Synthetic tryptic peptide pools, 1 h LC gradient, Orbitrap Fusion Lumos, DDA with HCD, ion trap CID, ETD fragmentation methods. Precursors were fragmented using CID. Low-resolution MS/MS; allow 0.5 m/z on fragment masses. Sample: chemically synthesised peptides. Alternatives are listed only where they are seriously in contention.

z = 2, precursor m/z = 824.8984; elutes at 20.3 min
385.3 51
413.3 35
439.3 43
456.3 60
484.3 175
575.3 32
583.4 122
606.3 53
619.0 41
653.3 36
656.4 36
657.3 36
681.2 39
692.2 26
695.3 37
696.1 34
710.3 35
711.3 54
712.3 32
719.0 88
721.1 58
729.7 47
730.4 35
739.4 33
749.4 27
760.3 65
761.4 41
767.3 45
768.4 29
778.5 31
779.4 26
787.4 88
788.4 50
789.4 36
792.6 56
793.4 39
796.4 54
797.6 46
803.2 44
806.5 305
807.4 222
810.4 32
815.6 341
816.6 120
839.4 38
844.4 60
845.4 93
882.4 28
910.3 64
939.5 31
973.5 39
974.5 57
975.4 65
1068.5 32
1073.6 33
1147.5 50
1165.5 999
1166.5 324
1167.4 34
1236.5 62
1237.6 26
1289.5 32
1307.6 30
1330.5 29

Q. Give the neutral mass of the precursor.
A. Applying (m/z − 1.00728) × 2 yields 1647.782 Da.

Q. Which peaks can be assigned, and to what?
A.
1165.5  y(11)
815.6  prec-H2O 2+
1166.5  y(11) 13C
484.3  b(5)
583.4  y(11) 2+
719.0  y(14) 2+
910.3  y(8)
1236.5  y(12)
456.3  a(5)
711.3  y(6)
606.3  y(5)-H2O
385.3  a(4)
1147.5  y(11)-H2O
839.4  y(7)
413.3  b(4)
739.4  b(8)
1068.5  y(10)
1289.5  y(13)-H2O
712.3  y(6) 13C
810.4  b(9)
1307.6  y(13)
1237.6  y(12) 13C

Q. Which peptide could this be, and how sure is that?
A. LVEAAPGTAQSDTTC[Carbamidomethyl]K 0.99